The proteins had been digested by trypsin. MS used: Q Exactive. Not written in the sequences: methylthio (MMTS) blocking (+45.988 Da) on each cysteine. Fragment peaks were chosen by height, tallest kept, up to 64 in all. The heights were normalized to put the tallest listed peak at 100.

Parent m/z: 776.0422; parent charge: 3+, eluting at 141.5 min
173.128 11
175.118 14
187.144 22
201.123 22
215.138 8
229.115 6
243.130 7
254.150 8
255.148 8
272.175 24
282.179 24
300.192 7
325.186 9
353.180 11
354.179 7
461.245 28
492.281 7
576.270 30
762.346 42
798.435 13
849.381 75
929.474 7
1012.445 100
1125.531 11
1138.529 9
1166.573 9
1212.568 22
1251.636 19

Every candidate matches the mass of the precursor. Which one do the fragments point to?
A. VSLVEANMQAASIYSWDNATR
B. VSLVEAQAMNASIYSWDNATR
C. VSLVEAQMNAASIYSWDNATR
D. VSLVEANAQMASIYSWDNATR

B
Series b and y, matched ions: 9 for A, 11 for B, 9 for C and 9 for D.

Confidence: very strong, 99%
What each peak is: 175.12 y1, 461.25 y4, 576.27 y5, 762.35 y6, 849.38 y7, 1012.45 y8, 1125.53 y9, 1212.57 y10, 300.19 b3, 798.44 b8, 929.47 b9, 282.18 b3-H2O, 173.13 internal SL-CO, 201.12 internal SL, 229.12 internal VE